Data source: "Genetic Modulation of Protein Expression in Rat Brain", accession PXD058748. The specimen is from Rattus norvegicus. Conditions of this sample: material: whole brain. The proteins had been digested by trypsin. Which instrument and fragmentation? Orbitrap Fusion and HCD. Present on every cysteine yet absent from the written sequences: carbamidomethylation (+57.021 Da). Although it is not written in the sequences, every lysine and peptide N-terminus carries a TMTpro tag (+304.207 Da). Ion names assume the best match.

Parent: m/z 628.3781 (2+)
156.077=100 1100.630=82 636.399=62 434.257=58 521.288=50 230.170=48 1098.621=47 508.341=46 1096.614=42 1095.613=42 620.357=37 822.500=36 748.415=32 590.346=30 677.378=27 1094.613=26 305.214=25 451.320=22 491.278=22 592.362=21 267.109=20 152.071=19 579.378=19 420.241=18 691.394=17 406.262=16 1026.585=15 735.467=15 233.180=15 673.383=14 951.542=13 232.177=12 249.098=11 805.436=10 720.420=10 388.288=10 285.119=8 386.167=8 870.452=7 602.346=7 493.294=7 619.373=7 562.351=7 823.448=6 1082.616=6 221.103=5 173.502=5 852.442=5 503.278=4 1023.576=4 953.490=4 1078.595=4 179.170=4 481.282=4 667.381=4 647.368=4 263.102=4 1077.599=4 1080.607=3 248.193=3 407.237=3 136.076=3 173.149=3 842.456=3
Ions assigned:
m/z 636.399: y(4)+
m/z 434.257: b(1)+
m/z 521.288: b(2)+
m/z 508.341: y(2)+
m/z 620.357: b(3)+
m/z 822.500: y(6)+
m/z 748.415: b(5)+
m/z 677.378: b(4)+
m/z 305.214: intact tag
m/z 451.320: y(1)+
m/z 592.362: a(3)+
m/z 579.378: y(3)+
m/z 406.262: a(1)+
m/z 735.467: y(5)+
m/z 805.436: b(6)+
m/z 720.420: a(5)+
m/z 602.346: b(3)-H2O+
m/z 493.294: a(2)+
m/z 619.373: parent-H2O++
m/z 562.351: y(3)-NH3+
m/z 503.278: b(2)-H2O+
First choice: ESVGAGK
Posterior probability: 99%
Elemental formula: C42[13C]14H96N10[15N]4O17; Protein: Aldo-keto reductase family 1 member A1 (Akr1a1, P51635); Order not shown by the fragments: none